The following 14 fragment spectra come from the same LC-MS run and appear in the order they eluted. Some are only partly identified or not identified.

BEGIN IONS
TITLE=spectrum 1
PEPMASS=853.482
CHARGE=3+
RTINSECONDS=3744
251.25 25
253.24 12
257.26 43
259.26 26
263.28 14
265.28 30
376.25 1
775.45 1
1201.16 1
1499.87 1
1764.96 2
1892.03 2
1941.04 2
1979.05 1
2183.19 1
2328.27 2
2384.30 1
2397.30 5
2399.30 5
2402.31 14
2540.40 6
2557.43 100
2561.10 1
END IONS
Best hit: [+304.2071]-AQIGGQEAGK[+304.2071]SEQSGAK[+304.2071]
Reliability: 0.60
Peaks accounted for: 376.25 (b1), 1499.87 (y9), 1764.96 (b12), 2183.19 (y16)

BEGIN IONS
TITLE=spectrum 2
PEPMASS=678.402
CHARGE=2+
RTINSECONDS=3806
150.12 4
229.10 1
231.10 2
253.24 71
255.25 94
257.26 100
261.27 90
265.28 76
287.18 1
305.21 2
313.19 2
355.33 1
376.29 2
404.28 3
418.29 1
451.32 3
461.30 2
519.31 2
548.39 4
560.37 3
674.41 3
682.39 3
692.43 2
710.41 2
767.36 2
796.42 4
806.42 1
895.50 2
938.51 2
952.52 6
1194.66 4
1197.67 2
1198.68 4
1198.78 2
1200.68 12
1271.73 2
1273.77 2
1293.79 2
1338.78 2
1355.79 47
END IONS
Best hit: [+304.2071]-VGVNC[+57.0215]AK[+304.2071]
Reliability: 0.90
Peaks accounted for: 305.21 (whole tag), 376.29 (a1), 404.28 (b1), 451.32 (y1), 461.30 (b2), 560.37 (b3), 674.41 (b4), 682.39 (y3), 796.42 (y4), 895.50 (y5), 952.52 (y6), 1355.79 (prec)

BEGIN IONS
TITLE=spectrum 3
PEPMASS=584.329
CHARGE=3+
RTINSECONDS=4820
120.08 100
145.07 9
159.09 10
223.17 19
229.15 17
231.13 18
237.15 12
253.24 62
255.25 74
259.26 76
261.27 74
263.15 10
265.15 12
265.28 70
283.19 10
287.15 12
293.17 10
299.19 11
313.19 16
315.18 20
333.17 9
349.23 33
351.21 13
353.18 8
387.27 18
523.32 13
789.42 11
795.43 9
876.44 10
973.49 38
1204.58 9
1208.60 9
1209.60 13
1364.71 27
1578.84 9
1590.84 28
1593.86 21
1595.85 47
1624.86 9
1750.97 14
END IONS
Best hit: [+304.2071]-AFVRPSGTEDIVR
Reliability: 0.90
Peaks accounted for: 120.08 (imm. F), 387.27 (y3), 523.32 (b2), 876.44 (y8), 973.49 (y9), 1364.71 (b10), 1750.97 (prec)

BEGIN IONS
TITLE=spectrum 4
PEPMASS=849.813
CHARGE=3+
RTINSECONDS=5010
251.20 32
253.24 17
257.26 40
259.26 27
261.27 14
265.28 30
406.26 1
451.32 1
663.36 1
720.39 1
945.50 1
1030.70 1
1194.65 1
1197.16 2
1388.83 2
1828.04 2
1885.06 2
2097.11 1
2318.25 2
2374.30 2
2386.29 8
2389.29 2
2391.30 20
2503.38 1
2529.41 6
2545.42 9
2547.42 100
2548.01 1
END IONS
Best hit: [+304.2071]-TEQGPQVDETQFK[+304.2071]K[+304.2071]
Reliability: 0.90
Peaks accounted for: 406.26 (b1), 451.32 (y1), 663.36 (b3), 720.39 (b4), 945.50 (b6), 1030.70 (y3), 1388.83 (y6), 1828.04 (y10), 1885.06 (y11), 2097.11 (b13), 2547.42 (prec)

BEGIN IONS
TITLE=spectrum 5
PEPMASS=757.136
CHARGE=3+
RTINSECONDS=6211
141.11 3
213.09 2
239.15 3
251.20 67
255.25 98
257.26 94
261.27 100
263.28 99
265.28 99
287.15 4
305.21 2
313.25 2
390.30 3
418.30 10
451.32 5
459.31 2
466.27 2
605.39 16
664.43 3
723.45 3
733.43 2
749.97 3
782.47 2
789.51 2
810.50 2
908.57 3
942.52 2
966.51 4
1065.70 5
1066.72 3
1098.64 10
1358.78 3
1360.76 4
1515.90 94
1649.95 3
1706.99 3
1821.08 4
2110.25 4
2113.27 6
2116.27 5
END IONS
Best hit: [+304.2071]-VK[+304.2071]VEPAIDTSGIK[+304.2071]
Reliability: 0.60
Peaks accounted for: 305.21 (whole tag), 451.32 (y1), 664.43 (b7-H2O++)

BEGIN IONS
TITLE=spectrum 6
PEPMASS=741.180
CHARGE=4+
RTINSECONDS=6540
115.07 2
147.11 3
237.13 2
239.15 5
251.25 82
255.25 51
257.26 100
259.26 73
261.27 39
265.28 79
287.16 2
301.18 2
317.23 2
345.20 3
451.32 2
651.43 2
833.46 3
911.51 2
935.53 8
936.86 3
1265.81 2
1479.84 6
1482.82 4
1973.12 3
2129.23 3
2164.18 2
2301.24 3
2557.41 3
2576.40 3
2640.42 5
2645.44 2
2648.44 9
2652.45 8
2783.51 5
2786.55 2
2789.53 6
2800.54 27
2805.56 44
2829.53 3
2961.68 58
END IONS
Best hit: [+304.2071]-VSGLGDK[+304.2071]VDVGRDQEFTVK[+304.2071]
Reliability: 0.90
Peaks accounted for: 451.32 (y1), 651.43 (y3), 833.46 (b6), 1479.84 (b9), 1482.82 (y10), 2129.23 (y13), 2164.18 (b15), 2301.24 (y15), 2961.68 (prec)

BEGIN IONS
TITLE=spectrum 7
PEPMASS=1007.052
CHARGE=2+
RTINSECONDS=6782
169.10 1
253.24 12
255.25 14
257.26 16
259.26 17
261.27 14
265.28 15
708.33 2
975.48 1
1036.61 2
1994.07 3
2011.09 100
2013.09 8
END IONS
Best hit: [+304.2071]-DFGQVQYVASYK[+304.2071]
Reliability: 0.60
Peaks accounted for: 2013.09 (prec)

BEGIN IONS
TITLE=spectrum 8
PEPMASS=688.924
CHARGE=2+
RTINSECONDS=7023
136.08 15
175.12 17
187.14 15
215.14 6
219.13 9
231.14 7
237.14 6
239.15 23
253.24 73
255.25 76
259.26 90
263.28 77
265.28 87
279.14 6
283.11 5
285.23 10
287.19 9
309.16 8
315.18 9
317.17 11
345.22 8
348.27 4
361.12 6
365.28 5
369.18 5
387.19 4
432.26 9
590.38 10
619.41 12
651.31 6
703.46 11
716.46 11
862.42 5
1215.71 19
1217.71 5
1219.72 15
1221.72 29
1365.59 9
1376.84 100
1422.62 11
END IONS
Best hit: [+304.2071]-ATLLLESGIR
Reliability: 0.90
Peaks accounted for: 175.12 (y1), 432.26 (y4), 590.38 (b3), 703.46 (b4), 1376.84 (prec)

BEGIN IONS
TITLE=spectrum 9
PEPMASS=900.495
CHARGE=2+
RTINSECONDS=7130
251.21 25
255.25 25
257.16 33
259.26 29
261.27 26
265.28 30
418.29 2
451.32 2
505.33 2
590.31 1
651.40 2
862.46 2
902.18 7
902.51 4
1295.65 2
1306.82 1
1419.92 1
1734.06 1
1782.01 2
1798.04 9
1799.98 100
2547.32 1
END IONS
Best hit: [+304.2071]-LSPEMWTAEK[+304.2071]
Reliability: 0.90
Peaks accounted for: 418.29 (b1), 451.32 (y1), 505.33 (b2), 651.40 (y3), 862.46 (b5), 1295.65 (y8), 1799.98 (prec)

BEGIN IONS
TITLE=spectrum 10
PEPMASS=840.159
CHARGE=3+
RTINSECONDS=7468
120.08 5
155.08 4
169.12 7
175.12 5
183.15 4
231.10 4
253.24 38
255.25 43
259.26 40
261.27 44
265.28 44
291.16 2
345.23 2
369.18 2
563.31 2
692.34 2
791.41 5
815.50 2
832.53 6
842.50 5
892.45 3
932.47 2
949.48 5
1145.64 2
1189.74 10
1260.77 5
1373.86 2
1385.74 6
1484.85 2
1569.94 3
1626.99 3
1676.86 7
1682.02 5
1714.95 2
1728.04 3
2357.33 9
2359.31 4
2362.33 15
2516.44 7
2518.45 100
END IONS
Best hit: [+304.2071]-EEEVTGPVIAPLFPQK[+304.2071]R
Reliability: 0.90
Peaks accounted for: 120.08 (imm. F), 175.12 (y1), 563.31 (b2), 692.34 (b3), 791.41 (b4), 815.50 (y4-NH3), 832.53 (y4), 892.45 (b5), 949.48 (b6), 1189.74 (y7), 1260.77 (y8), 1373.86 (y9), 1626.99 (y12), 1728.04 (y13), 2518.45 (prec)

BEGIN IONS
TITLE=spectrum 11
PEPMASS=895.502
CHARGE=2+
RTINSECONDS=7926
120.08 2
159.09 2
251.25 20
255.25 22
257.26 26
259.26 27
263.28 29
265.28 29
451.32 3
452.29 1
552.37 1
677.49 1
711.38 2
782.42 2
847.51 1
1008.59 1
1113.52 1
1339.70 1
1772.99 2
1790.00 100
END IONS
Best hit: [+304.2071]-FMQASEDLLK[+304.2071]
Reliability: 0.90
Peaks accounted for: 120.08 (imm. F), 451.32 (y1), 452.29 (b1), 677.49 (y3), 711.38 (b3), 782.42 (b4), 1008.59 (y6), 1113.52 (b7), 1339.70 (b9), 1790.00 (prec)

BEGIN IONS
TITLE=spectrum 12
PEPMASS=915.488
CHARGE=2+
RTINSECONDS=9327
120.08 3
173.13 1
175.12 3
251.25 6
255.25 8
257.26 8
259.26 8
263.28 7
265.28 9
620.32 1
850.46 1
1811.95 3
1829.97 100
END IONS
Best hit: [+304.2071]-EADIQNFVSFISR
Reliability: 0.60
Peaks accounted for: 120.08 (imm. F), 175.12 (y1), 620.32 (b3), 1829.97 (prec)

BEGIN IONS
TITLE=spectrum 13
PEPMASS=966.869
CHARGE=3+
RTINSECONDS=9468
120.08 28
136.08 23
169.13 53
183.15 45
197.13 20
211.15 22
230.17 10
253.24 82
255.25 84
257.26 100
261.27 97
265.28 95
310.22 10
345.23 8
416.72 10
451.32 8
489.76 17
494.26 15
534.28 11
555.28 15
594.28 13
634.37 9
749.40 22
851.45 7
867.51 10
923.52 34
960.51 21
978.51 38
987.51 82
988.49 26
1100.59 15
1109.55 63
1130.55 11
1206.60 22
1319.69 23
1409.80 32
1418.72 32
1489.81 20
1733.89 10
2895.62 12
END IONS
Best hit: [+304.2071]-EVTDTQMPLVAPVILPEM[+15.9949]YK[+304.2071]
Reliability: 0.99
Peaks accounted for: 136.08 (imm. Y), 451.32 (y1), 494.26 (y5++), 634.37 (b3), 749.40 (b4), 923.52 (y5-CH4SO), 960.51 (b6-H2O), 978.51 (b6), 987.51 (y5), 1100.59 (y6), 1109.55 (b7), 1206.60 (b8), 1319.69 (b9), 1409.80 (y9), 1489.81 (b11)

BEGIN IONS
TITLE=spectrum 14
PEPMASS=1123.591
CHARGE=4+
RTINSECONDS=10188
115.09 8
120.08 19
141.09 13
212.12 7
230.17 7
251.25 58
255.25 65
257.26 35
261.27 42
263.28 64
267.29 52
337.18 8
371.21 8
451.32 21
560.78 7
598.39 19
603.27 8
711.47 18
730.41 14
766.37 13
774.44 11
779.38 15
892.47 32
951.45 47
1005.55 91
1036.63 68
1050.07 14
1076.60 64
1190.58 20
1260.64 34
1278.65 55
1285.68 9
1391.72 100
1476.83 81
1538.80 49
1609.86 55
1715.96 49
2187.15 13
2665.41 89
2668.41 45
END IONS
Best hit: [+304.2071]-SSANDLLASDIFASEPPGQTSPTGQPAAPQTNPLDLFK[+304.2071]
Reliability: 0.90
Peaks accounted for: 120.08 (imm. F), 451.32 (y1), 598.39 (y2), 711.47 (y3), 730.41 (y10-NH3++), 774.44 (y11++), 779.38 (b5), 892.47 (b6), 1005.55 (b7), 1036.63 (y6), 1050.07 (y17++), 1076.60 (b8), 1260.64 (b10-H2O), 1278.65 (b10), 1391.72 (b11), 1476.83 (y10), 1538.80 (b12), 1715.96 (y13)

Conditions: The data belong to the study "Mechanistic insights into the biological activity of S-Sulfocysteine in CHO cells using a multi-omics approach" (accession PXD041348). Organism(s): Cricetulus griseus. Conditions of this sample: run type: fraction series; strain: CHO-K1 GS; material: cells; extract: tryptic peptides, high pH reversed-phase fraction; fraction: fraction 3. enzyme=trypsin. Acquisition was done on timsTOF Pro.